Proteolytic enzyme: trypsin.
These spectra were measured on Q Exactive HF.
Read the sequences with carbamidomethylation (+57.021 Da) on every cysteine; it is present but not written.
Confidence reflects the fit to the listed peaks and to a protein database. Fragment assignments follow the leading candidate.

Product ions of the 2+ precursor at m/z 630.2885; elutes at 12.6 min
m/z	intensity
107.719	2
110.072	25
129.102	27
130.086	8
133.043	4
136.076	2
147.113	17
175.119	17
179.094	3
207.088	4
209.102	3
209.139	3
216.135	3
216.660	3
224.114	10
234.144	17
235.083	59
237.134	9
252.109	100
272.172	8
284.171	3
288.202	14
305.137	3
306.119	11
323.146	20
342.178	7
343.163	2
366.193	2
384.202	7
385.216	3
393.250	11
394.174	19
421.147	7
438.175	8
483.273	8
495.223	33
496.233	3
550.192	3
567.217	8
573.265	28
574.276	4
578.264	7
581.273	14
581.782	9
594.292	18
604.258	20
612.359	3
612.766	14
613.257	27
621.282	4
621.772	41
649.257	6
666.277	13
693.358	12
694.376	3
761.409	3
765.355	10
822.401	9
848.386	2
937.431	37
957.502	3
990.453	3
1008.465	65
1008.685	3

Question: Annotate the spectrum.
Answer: y1 +K 147.113, y2 +S 234.144, y3 +C 394.174, y4 +T 495.223, y5 +V 594.292, y6 +V 693.358, y7 +E 822.401, y8 +D 937.431, y9 +A 1008.465, y10²⁺ +H 573.265, b2 +NH 252.109, b3 +A 323.146, b4 +D 438.175, b5 +E 567.217, b6 +V 666.277, b7 +V 765.355, y1-H2O 129.102, y1-NH3 130.086, y2-H2O 216.135, y9-H2O 990.453, b2-NH3 235.083, b3-H2O 305.137, b3-NH3 306.119, b4-NH3 421.147, b5-NH3 550.192, b6-NH3 649.257, b8-H2O 848.386, a2 224.114, precursor-H2O²⁺ 621.282, precursor-NH3²⁺ 621.772, int(HA) 209.102, H immonium 110.072, C(cam) immonium 133.043

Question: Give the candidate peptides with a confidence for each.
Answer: NHADEVVTCSK, secure

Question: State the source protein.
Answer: AMP deaminase (A0A7M7QWM6), residues 355 to 365; it is shared, with other genes numbering 4.